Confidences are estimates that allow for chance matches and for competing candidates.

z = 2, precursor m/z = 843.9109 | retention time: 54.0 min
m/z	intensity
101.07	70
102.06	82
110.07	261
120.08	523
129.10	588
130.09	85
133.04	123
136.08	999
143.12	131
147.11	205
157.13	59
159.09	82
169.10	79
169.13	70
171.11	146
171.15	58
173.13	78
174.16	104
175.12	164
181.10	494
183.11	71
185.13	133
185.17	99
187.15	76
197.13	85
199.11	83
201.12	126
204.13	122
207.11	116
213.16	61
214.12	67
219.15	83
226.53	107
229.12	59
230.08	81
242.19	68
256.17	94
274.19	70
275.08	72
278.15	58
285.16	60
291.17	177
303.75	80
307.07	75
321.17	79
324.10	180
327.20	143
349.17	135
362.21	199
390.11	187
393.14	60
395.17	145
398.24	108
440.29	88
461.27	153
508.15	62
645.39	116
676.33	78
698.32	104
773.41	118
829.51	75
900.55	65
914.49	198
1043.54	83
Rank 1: YC[+57.0215]NDYAAALALVASGK
Confidence: near certain
Lower-ranked matches: none in contention
Share of listed intensity explained: 40%; Bond coverage: 9 of 15; Protein match: Sorbitol dehydrogenase (Sord1, Q960H1); Residues: 297-312; Residues whose order the peaks leave open: Y1-C2, N3-A6, A8-L9, A10-L11
Peaks accounted for: 129.10 = y1-H2O; 130.09 = y1-NH3; 133.04 = imm(C(cam)); 136.08 = imm(Y); 147.11 = y1; 204.13 = y2; 214.12 = AAA internal; 256.17 = AAL internal; 291.17 = y3; 324.10 = b2; 327.20 = AAAL internal; 362.21 = y4; 390.11 = C[+57.0215]ND internal; 461.27 = y5; 645.39 = y7; 829.51 = y9; 900.55 = y10

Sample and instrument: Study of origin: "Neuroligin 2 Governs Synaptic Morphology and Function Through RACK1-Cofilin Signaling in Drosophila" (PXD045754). organism=Drosophila melanogaster. The study asks how Drosophila Neuroligin 2 (DNlg2) controls F-actin assembly at the neuromuscular junction. Mass spectrometry was used to find DNlg2-interacting proteins. One experiment used GFP-Trap pull-down of EGFP-tagged DNlg2 against a GFP-only control. The other used GST pull-downs of the extracellular and intracellular DNlg2 fragments incubated with adult fly head lysate. Conditions of this sample: extract: affinity pull-down. The proteins had been digested by trypsin. Fragmentation was carried out by HCD, with Q Exactive as the instrument.